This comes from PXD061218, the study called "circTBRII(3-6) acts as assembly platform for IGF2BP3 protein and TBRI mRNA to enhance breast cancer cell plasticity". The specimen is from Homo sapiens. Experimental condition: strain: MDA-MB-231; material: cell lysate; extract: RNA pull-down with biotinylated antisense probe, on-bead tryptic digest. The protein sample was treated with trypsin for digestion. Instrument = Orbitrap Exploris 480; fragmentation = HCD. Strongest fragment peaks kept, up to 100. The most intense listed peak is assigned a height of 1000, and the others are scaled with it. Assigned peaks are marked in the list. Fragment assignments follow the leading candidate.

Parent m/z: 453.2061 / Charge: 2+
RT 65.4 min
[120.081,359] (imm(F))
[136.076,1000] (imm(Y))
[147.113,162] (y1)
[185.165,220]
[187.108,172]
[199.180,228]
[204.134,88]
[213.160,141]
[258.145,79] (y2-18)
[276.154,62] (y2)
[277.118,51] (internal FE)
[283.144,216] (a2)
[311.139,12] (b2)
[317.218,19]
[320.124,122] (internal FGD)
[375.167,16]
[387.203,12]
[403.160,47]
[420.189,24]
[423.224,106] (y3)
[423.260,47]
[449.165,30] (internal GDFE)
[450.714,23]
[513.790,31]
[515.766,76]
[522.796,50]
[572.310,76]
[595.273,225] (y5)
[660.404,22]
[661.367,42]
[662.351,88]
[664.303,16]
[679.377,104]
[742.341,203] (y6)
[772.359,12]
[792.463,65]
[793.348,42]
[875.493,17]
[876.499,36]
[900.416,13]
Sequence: YFGDFEK (prob. 99%)
Modifications: none | Formula: C44H56N8O13 | Error: +1.1 ppm | Explained intensity: 60% | Cleavages seen: 5 of 6 | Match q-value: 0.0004 | Protein match: DNA polymerase beta (POLB, P06746) | Location: 142-148 | Observed mass: 904.398 Da